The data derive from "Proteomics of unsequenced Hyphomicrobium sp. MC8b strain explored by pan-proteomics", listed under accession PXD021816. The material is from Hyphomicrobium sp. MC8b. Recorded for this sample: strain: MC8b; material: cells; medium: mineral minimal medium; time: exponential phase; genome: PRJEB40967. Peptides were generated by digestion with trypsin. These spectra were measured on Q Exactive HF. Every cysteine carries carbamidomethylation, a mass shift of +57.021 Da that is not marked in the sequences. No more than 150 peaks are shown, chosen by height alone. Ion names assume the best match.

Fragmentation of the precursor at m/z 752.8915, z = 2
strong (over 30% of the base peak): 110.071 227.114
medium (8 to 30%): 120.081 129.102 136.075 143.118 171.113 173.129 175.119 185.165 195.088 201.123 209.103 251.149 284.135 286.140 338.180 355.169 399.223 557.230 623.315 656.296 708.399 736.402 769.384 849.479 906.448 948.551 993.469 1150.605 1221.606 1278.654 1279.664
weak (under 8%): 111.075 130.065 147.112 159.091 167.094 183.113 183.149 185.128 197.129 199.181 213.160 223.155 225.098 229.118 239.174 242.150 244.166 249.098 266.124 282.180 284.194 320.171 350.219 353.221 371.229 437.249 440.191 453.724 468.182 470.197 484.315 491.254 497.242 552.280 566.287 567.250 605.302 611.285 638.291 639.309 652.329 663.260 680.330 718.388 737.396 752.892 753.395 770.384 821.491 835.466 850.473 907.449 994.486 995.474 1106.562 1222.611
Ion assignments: 227.114 [y2]; 284.135 [y3]; 355.169 [y4]; 470.197 [y5]; 557.230 [y6]; 656.296 [y7]; 769.384 [y8]; 906.448 [y9]; 453.724 [y9^2]; 993.469 [y10]; 497.242 [y10^2]; 1106.562 [y11]; 1221.606 [y12]; 611.285 [y12^2]; 171.113 [b2]; 284.194 [b3]; 399.223 [b4]; 736.402 [b7]; 849.479 [b8]; 948.551 [b9]; 1150.605 [b11]; 1278.654 [b13]; 209.103 [y2-H2O]; 266.124 [y3-H2O]; 638.291 [y7-H2O]; 718.388 [b7-H2O]; 143.118 [a2]; 371.229 [a4]; 708.399 [a7]; 821.491 [a8]; 752.892 [precursor^2]; 167.094 [internal GH-CO]; 173.129 [internal LS-CO]; 183.113 [internal LS-H2O]; 185.165 [internal LV-CO]; 195.088 [internal GH]; 201.123 [internal LS]; 213.160 [internal LV]; 223.155 [internal HL-CO]; 225.098 [internal SH]; 229.118 [internal ID]; 251.149 [internal HL]; 286.140 [internal GID]; 320.171 [internal LSH-H2O]; 338.180 [internal LSH]; 350.219 [internal HLV]; 437.249 [internal SHLV]; 110.071 [imm(H)]; 111.075 [imm(H) 13C]; 753.395 [precursor^2 13C]; 770.384 [y8 13C]; 907.449 [y9 13C]; 1222.611 [y12 13C]; 1279.664 [b13 13C]
Plausible peptides:
- IGIDLSHLVSDAGHA: 99%
PTMs: none; Formula: C65H105N19O22; Precursor error: +0.2 ppm; Share of listed intensity explained: 77%; Backbone bonds with an ion: 12 of 14; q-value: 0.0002; Stretches of unproven order: I1-G2, H14-A15